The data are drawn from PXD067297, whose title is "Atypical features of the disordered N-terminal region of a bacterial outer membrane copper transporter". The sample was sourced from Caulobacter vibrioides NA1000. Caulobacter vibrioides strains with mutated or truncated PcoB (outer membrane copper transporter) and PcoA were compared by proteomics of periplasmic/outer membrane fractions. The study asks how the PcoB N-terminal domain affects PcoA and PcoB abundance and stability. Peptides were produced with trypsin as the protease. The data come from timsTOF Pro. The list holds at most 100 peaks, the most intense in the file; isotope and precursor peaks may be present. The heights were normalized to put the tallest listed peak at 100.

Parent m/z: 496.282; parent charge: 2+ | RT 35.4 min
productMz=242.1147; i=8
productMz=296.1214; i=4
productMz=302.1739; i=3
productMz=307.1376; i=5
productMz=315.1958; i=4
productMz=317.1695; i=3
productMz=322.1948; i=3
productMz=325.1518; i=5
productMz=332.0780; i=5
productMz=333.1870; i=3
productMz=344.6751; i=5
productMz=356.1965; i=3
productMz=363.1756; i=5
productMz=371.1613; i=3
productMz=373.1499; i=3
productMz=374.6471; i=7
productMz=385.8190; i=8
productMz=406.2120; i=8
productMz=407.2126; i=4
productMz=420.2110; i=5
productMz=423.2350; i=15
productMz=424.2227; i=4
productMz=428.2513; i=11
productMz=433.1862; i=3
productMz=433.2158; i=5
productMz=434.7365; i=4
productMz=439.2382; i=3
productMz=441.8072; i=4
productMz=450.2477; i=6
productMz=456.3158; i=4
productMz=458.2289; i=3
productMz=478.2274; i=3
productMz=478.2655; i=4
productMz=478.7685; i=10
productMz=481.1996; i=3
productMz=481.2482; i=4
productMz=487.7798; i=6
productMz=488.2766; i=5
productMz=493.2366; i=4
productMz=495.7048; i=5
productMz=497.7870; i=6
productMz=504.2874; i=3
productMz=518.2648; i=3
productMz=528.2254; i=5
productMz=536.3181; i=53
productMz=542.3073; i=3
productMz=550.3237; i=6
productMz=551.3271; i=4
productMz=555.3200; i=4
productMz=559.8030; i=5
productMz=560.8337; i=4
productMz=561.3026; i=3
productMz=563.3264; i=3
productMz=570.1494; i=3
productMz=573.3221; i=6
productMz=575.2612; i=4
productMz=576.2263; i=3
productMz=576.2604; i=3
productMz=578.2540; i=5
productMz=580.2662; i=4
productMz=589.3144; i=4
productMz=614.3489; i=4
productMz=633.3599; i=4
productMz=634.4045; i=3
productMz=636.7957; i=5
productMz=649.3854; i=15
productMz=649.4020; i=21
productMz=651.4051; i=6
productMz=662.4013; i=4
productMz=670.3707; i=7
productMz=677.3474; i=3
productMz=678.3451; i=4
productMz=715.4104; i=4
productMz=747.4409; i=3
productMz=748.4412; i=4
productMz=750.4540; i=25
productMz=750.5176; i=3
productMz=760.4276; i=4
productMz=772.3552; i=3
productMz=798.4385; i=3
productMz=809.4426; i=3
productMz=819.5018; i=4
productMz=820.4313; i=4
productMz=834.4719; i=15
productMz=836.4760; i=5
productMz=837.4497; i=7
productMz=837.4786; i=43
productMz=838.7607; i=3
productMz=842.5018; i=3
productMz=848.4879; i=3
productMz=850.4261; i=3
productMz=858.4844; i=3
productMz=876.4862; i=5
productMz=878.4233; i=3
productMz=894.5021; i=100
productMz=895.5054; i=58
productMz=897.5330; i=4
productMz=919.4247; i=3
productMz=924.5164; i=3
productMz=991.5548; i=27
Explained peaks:
* 242.1147 = b3
* 325.1518 = b4-H2O
* 406.2120 = y3-NH3
* 407.2126 = y3-NH3 isotope
* 423.2350 = y3
* 439.2382 = y8-NH3 2+
* 536.3181 = y4
* 649.4020 = y5
* 670.3707 = b7
* 750.4540 = y6
* 837.4786 = y7
* 876.4862 = y8-H2O
* 894.5021 = y8
* 895.5054 = y8 isotope
* 991.5548 = precursor
Putative peptide: PGSTLLTFR - 80%; or PGSTILTFR - 15%
The sequence fits with Ile and with Leu.
Neutral mass: 990.549 Da